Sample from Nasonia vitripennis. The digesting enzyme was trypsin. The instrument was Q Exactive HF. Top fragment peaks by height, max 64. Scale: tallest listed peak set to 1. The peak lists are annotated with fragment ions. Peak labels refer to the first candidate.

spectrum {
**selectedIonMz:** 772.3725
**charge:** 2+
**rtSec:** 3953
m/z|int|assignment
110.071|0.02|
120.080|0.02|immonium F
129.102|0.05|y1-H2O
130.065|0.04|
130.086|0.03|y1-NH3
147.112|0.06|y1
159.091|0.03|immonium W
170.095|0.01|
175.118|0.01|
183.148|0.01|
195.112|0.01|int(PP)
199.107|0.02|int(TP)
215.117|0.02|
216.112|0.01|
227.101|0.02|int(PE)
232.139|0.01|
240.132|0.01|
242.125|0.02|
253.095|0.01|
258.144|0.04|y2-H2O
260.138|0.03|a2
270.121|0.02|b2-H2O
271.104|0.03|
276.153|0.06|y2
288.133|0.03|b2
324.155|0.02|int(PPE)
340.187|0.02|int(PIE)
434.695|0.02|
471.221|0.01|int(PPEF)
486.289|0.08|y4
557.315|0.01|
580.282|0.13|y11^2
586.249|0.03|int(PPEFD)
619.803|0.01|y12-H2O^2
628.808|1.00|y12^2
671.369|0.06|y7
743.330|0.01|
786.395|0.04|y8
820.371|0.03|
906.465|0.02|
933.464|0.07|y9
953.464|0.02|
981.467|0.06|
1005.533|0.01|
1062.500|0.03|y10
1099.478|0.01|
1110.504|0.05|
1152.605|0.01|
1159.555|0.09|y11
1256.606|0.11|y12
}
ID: WTPPEFDGGAPIEK
Confidence: 0.99
Alternatives: none found
Elemental formula: C72H102N16O22
Theoretical neutral mass: 1542.7355 Da
Share of listed intensity explained: 83%
Cleavages seen: 9 of 13
Neutral mass: 1542.730 Da